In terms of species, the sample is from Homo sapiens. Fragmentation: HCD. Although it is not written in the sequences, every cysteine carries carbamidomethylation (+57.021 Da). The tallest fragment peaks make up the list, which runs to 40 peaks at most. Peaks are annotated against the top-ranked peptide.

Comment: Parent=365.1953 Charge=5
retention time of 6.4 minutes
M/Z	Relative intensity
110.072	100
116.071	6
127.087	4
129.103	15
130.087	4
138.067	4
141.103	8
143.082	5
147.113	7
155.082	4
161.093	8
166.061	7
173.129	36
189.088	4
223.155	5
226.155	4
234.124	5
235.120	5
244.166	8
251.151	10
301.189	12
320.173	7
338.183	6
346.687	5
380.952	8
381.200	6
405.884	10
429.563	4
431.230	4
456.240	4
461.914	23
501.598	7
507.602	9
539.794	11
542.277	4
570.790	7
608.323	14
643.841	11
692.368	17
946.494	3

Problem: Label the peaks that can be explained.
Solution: y1 +K (147.113) | y2 +P (244.166) | y3 +G (301.189) | y9(2+) (539.794) | y10(2+) +H (608.323) | y10(3+) (405.884) | y11(2+) +A (643.841) | y11(3+) (429.563) | y12(2+) +P (692.368) | y12(3+) (461.914) | y13(3+) +H (507.602) | b2 +TS (189.088) | y1-18 (129.103) | y1-17 (130.087) | y2-18 (226.155) | a2 (161.093) | parent(4+) (456.240) | int GP-28 (127.087) | int GP (155.082) | int LH-28 (223.155) | int HP (235.120) | int LH (251.151) | int SLH-18 (320.173) | int SLH (338.183) | imm H (110.072)

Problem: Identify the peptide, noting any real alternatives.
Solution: TSLHPAHQDRLQHGPK
Chance of being right: 99%
Competing matches: none found